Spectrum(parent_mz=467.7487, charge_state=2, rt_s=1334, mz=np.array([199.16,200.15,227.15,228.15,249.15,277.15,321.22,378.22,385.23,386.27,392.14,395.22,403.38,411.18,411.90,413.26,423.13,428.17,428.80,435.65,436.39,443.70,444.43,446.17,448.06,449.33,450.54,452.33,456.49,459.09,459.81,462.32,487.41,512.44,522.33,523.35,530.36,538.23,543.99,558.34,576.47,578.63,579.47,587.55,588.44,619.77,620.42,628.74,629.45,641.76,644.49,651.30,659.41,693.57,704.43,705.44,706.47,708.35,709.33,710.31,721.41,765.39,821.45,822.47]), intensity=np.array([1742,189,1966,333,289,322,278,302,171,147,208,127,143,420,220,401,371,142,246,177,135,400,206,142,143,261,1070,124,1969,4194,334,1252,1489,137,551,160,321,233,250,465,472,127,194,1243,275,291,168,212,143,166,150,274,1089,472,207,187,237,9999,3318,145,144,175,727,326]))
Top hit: ILGEVM[Oxidation]EK (high)
Modifications: oxidation on M6; Calculated monoisotopic mass: 933.4841 Da; Precursor error: -1.4 ppm; Bonds covered: 6 of 7; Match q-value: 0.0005; Precursor neutral mass: 933.483 Da
Assigned peaks: 423.13 -> y3, 522.33 -> y4, 651.30 -> y5, 708.35 -> y6, 821.45 -> y7, 227.15 -> b2, 413.26 -> b4, 659.41 -> b6, 199.16 -> a2, 459.09 -> p-H2O^2+, 523.35 -> y4 13C, 709.33 -> y6 13C, 822.47 -> y7 13C

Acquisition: Recorded for this sample: run type: fraction series; organism: Methanosaeta and Candidatus Velamenicoccus archaeovorus (enrichment culture); material: cells; medium: methanogenic medium with limonene as carbon source; fraction: gel slice 10. The digesting enzyme was trypsin. Fragmentation by CID; spectra measured on LTQ Orbitrap Velos. The fragment scans are low resolution (about ±0.5 m/z).